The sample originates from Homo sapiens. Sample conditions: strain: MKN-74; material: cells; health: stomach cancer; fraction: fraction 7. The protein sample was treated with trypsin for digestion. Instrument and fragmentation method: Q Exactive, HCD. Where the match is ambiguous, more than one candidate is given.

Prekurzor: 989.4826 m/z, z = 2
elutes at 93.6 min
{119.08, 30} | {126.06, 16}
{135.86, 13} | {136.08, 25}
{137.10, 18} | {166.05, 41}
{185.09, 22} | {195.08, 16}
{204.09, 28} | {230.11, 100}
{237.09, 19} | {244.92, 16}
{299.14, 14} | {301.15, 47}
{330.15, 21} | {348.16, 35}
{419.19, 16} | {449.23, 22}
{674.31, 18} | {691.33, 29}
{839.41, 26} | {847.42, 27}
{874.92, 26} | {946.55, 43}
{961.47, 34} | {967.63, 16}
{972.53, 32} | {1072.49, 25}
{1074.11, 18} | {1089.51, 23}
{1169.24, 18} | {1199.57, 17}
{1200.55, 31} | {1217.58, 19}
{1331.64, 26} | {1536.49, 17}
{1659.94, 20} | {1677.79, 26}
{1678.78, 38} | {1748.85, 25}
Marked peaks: 449.23 is y3 +YMK(+8) | 691.33 is y5 +QN | 847.42 is y7 +GV | 961.47 is y8 +N | 1089.51 is y9 +Q | 1217.58 is y10 +Q | 1677.79 is y14 | 839.41 is y14 2+ | 1748.85 is y15 +A | 874.92 is y15 2+ | 230.11 is b2 +TQ | 301.15 is b3 +A | 674.31 is y5-NH3 | 1072.49 is y9-NH3 | 1200.55 is y10-NH3 | 185.09 is int. PS | 330.15 is int. PSY-H2O | 348.16 is int. PSY | 419.19 is int. APSY | 136.08 is imm Y | 1678.78 is y14 isotope
Peptide: TQAPSYLQQNGVQNYMK(+8)
Match probability: 0.99
Other candidates: -
Formula: C79[13C]6H132N22[15N]2O28S
Theoretical neutral mass: 1976.9506 Da
Error: +0.0 ppm
Intensity explained: 60%
Cleavages seen: 8 of 16
Protein: Cullin-5 (CUL5, Q93034)
Position in protein: 216-232
Organism: Homo sapiens
Precursor neutral mass: 1976.951 Da